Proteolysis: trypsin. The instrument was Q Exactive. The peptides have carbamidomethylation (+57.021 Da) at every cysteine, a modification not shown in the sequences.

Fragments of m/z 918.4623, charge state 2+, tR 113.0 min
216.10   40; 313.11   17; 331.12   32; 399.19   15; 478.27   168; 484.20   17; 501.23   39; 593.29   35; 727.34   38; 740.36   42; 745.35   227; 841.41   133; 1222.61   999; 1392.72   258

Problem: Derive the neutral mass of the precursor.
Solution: From (m/z − 1.00728) × 2 we get 1834.910 Da.

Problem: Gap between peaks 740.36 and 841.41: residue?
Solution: Subtraction gives 101.05, which matches the residue mass of threonine (T) (101.05).

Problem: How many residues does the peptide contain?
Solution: It has 17 residues.

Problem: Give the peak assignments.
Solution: 216.10 -> b2 | 313.11 -> b3-18 | 331.12 -> b3 | 478.27 -> y4 | 484.20 -> b5-17 | 501.23 -> b5 | 593.29 -> y5 | 740.36 -> y6 | 841.41 -> y7 | 1222.61 -> y11 | 1392.72 -> y13

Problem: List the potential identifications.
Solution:
- NTDIGLPNGLTFDPFSK	99%